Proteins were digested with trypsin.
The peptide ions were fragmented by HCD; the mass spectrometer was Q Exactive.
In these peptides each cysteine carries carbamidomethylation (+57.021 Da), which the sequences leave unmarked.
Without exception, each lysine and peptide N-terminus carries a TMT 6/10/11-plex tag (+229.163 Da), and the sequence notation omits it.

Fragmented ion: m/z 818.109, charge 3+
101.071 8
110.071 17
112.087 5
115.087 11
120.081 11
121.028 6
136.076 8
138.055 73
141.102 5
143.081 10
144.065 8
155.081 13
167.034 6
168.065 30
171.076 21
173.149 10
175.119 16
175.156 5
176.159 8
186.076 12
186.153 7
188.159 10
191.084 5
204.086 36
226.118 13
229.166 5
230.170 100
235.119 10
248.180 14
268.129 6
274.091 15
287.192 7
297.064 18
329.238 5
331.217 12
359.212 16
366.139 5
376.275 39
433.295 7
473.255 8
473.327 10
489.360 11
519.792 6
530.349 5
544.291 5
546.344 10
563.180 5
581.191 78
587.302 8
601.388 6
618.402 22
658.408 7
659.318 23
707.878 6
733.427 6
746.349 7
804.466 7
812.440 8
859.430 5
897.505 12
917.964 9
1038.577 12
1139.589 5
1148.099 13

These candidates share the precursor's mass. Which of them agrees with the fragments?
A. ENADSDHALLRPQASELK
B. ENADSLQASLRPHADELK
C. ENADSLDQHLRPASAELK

ENADSLQASLRPHADELK, choice B. How many b and y ions does each candidate match? 10 for A, 16 for B and 11 for C.

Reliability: 99%
Peaks accounted for:
ion	m/z
intact tag	230.170
y1	376.275
b4	659.318
y3	618.402
imm. H	110.071
b1	359.212
y14++	897.505
a1	331.217
y7	1038.577
y2	489.360
b15++	917.964
prec-NH3+++	812.440
b2	473.255
imm. Q	101.071
b5	746.349
y5	804.466
y4	733.427
b11++	707.878
y7++	519.792
b6	859.430
imm. R-NH3	112.087
b3	544.291